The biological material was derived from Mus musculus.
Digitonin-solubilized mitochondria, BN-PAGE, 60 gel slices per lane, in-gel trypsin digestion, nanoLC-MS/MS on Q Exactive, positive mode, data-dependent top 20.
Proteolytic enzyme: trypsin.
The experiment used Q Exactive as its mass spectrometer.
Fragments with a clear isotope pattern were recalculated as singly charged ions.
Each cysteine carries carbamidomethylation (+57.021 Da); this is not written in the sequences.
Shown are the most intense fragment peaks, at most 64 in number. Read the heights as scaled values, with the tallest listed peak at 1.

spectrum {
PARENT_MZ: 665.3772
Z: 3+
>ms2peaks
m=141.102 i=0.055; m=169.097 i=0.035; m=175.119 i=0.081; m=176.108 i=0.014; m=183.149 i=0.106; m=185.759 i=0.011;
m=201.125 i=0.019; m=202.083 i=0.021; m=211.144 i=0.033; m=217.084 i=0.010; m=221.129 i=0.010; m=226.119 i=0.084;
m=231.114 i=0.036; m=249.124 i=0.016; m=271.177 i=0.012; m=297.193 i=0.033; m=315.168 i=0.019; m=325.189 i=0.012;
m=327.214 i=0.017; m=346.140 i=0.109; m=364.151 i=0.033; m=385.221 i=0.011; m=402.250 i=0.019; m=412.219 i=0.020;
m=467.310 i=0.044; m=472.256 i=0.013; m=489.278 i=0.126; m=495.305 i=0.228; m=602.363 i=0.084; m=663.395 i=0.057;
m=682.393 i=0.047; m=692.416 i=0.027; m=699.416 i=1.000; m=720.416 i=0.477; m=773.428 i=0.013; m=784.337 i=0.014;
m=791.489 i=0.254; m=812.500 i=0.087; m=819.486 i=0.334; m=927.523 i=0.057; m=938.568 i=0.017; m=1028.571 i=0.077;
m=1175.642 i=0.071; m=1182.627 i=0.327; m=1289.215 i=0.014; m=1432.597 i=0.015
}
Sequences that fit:
  RVAPAPAGVFTDIPISNIR 0.99
Mods: none | Chemical formula: C90H148N26O25 | Monoisotopic mass: 1993.1109 Da | Precursor error: -0.6 ppm | Intensity explained: 97% | Protein match: Dihydrolipoyllysine-residue acetyltransferase component of pyruvate dehydrogenase complex, mitochondrial (Dlat, Q8BMF4) | Protein positions: 406-424 | Organism: Mus musculus | Precursor neutral mass: 1993.110 Da | Cleavage: one end was not made by the enzyme | Order not fixed by the main ion series: R1-A3, P4-A5, P6-A7, N17-I18
Assigned peaks: [(141.102, "int. AP-CO"), (169.097, "int. AP"), (175.119, "y1"), (183.149, "int. IP-CO"), (201.125, "int. IS"), (202.083, "int. SN"), (211.144, "int. IP"), (217.084, "int. TD"), (221.129, "int. FT-CO"), (226.119, "int. PAG"), (231.114, "int. FT-H2O"), (249.124, "int. FT"), (271.177, "y2-NH3"), (315.168, "int. ISN"), (325.189, "int. PAGV"), (327.214, "b3"), (346.140, "int. FTD-H2O"), (364.151, "int. FTD"), (385.221, "y3-NH3"), (402.250, "y3"), (412.219, "int. PISN"), (467.310, "a5"), (472.256, "y4-NH3"), (489.278, "y4"), (495.305, "b5"), (602.363, "y5"), (663.395, "b7"), (682.393, "y6-NH3"), (692.416, "a8"), (699.416, "y6"), (720.416, "b8"), (791.489, "a9"), (812.500, "y7"), (819.486, "b9"), (927.523, "y8"), (1028.571, "y9"), (1175.642, "y10"), (1182.627, "b12")]